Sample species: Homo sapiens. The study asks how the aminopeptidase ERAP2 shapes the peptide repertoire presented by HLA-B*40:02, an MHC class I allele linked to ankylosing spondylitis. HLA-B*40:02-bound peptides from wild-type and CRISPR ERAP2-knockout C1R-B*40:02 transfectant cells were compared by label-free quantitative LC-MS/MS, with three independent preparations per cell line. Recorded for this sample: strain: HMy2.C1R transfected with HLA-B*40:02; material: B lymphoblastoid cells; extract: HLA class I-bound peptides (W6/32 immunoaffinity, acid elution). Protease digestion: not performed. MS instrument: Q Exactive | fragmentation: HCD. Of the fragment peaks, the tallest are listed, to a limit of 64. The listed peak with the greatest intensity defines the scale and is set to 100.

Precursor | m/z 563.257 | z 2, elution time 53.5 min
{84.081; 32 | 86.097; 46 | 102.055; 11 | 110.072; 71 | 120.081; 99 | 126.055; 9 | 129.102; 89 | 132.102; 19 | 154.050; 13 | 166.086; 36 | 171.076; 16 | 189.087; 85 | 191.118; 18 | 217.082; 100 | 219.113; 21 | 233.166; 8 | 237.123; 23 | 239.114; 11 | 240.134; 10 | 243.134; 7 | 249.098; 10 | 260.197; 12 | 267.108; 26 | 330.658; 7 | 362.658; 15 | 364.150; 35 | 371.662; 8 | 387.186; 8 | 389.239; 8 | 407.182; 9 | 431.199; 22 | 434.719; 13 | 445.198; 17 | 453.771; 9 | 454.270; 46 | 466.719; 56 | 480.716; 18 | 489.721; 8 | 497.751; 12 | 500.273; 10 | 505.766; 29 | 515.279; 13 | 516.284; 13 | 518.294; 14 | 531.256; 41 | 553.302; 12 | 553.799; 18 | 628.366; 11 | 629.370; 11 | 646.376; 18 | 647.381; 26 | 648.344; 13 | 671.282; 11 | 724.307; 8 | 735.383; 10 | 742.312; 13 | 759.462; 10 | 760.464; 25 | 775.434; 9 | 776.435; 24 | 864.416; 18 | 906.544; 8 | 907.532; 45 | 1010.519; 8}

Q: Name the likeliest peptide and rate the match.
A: {"HEM[Oxidation]EKAFAF": "firm, 99%"}

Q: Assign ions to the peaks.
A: 84.081: immonium K-NH3, 102.055: immonium E, 110.072: immonium H, 120.081: immonium F, 166.086: y1, 219.113: y2-H2O, 237.123: y2, 239.114: a2, 249.098: b2-H2O, 267.108: b2, 362.658: b6-H2O++, 371.662: b6++, 445.198: b7++, 480.716: b8++, 531.256: p-CH4SO++, 671.282: b5, 724.307: b6-H2O, 742.312: b6
Probable co-eluting peptide: SEFLKEEKL/2 at m/z 561.81, with 132.102: y1, 217.082: b2, 260.197: y2, 364.150: b3, 389.239: y3, 646.376: y5, 759.462: y6